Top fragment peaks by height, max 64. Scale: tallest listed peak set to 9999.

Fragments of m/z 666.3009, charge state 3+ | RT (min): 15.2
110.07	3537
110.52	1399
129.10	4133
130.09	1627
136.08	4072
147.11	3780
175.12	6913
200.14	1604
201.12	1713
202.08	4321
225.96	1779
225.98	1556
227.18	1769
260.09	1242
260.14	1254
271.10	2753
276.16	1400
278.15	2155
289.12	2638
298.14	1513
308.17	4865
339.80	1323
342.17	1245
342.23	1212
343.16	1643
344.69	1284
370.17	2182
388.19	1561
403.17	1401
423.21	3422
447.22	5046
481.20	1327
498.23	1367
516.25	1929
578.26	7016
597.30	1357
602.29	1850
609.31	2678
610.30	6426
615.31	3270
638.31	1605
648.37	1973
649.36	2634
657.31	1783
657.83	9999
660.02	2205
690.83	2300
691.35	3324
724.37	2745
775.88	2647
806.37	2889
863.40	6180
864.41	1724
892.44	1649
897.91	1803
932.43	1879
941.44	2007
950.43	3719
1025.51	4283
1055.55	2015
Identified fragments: y1 147.11, y4 447.22, y5 578.26, y6 691.35, y7 806.37, y8 863.40, y9 950.43, b2 202.08, b3 289.12, b4 388.19, b5 516.25, b6 615.31, y1-H2O 129.10, y1-NH3 130.09, y9-H2O 932.43, b3-H2O 271.10, b4-H2O 370.17, b5-H2O 498.23, b6-H2O 597.30
Rank 1: SNSVQVSSSGNSGDIMGNEK (confidence 99%)
PTMs: none; Formula: C77H129N25O35S; Theoretical neutral mass: 1995.8804 Da; Intensity explained: 37%; Cleavages seen: 12 of 19; Termini: one end was not made by the enzyme

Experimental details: Source species: Scophthalmus maximus. Recorded for this sample: material: liver lipid droplets; time: 48 hours post-injection; treatment: PBS injection (control). For digestion, trypsin was used. The instrument was Q Exactive HF, and the fragmentation method was HCD.